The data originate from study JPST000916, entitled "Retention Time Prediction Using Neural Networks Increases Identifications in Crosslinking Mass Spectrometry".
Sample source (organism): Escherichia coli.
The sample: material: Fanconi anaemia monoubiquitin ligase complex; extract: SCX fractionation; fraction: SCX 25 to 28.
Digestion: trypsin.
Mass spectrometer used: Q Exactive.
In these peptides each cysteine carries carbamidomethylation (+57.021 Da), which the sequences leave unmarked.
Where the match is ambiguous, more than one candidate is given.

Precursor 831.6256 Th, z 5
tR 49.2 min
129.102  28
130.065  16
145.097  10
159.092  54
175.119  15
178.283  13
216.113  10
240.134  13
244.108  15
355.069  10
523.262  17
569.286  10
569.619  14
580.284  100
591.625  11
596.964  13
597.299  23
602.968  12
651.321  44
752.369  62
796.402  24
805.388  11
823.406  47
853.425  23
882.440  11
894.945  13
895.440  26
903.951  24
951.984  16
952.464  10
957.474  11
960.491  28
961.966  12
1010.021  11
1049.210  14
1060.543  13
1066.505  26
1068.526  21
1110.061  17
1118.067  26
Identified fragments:
- y1 +R, 175.119
- y5, 523.262
- y6 +G, 580.284
- y7 +A, 651.321
- y8 +T, 752.369
- y9 +A, 823.406
- y11 +GW, 1066.505
- y21++, 1068.526
- y22++ +V, 1118.067
- b15++, 796.402
- b16++ +N, 853.425
- b16+++, 569.286
- b17++ +T, 903.951
- b17+++, 602.968
- b18++ +I, 960.491
- b19++ +V, 1010.021
- b20++ +T, 1060.543
- b30+++, 1049.210
- y9-H2O, 805.388
- y19-H2O++, 952.464
- b2-NH3, 240.134
- b6-H2O, 597.299
- b17-H2O++, 894.945
- b17-NH3++, 895.440
- b18-NH3++, 951.984
- int. GW-CO, 216.113
- int. GW, 244.108
- W immonium, 159.092
- b16+++ M+1, 569.619
Top candidate: KQVSDGVAHIHASFNNTIVTITDRQGNALGWATAGGSGFR [0.90]
PTMs: none
Calculated mass: 4153.0842 Da
Precursor mass error: +1.8 ppm
Share of listed intensity explained: 83%
Bonds covered: 14 of 39
Taxon: Escherichia coli
Neutral mass: 4153.092 Da